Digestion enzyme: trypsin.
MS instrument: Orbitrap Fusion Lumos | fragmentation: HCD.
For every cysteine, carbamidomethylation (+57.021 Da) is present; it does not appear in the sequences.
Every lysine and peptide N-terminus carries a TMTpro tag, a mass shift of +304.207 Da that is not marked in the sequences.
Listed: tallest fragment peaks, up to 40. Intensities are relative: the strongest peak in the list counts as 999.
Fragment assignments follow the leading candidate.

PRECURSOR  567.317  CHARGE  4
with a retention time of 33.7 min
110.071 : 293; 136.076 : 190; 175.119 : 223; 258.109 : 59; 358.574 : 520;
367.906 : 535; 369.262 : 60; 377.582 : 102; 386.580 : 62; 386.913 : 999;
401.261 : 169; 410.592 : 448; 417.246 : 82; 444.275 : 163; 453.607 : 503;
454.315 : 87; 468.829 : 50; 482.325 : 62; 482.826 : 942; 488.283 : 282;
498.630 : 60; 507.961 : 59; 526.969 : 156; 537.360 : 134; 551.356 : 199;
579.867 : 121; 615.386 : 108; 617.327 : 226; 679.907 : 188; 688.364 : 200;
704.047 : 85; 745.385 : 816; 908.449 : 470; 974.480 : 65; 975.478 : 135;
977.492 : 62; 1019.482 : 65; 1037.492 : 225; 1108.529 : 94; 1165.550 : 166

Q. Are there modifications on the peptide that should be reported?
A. No, nothing to report.

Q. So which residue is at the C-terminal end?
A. Residue: arginine (R).

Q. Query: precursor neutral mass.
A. With 1.00728 as the proton mass, (m/z − 1.00728) × 4 = 2265.239 Da.

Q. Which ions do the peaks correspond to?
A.
- Imm-H, 110.071
- Imm-Y, 136.076
- y1, 175.119
- internal GAE, 258.109
- b5 3+, 367.906
- b1 2+, 369.262
- b6 3+, 386.913
- b7 3+, 410.592
- y3, 417.246
- b8 3+, 453.607
- b3 2+, 454.315
- b4 2+, 482.826
- y4, 488.283
- b9 3+, 507.961
- b10 3+, 526.969
- b5 2+, 551.356
- b6 2+, 579.867
- b7 2+, 615.386
- y5, 617.327
- b8 2+, 679.907
- y6, 688.364
- y7, 745.385
- y8, 908.449
- y9-H2O, 1019.482
- y9, 1037.492
- y10, 1108.529
- y11, 1165.550

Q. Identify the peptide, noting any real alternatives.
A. KIGGHGAEYGAEALER (confidence 0.99)

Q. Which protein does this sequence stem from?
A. Hemoglobin subunit alpha (Hba, P01942), residues 17 to 32 (other genes whose proteins hold it: 6).

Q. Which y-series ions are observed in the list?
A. y1, y3, y4, y5, y6, y7, y8, y9, y10 and y11.